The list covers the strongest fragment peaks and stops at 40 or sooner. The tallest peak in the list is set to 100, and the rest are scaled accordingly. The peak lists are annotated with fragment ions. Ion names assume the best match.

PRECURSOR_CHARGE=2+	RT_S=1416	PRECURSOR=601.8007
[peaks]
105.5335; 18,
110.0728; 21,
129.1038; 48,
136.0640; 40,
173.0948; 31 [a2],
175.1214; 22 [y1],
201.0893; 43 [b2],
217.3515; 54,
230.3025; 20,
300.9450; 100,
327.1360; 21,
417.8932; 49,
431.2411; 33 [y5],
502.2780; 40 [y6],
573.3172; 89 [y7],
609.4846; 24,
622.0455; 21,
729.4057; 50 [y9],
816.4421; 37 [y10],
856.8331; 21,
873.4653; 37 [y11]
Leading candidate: AEEGSGVAAGGAAR
Confidence in the match: secure, 99%
Mods: none
Molecular formula: C47H79N17O20
Monoisotopic mass: 1201.5687 Da
Precursor error: +15.1 ppm
Explained intensity: 47%
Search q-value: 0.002
From protein: Small ribosomal subunit protein uS5 (rpsE, A0AB35FZU4)
Location: 101-114
Observed mass: 1201.587 Da
Termini: one end was not made by the enzyme

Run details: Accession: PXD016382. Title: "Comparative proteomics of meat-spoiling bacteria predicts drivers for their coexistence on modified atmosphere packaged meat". Recorded for this sample: material: bacterial cells; medium: meat simulation medium; time: exponential growth phase. The digest was prepared with trypsin. MS instrument: Q Exactive HF-X | fragmentation: HCD.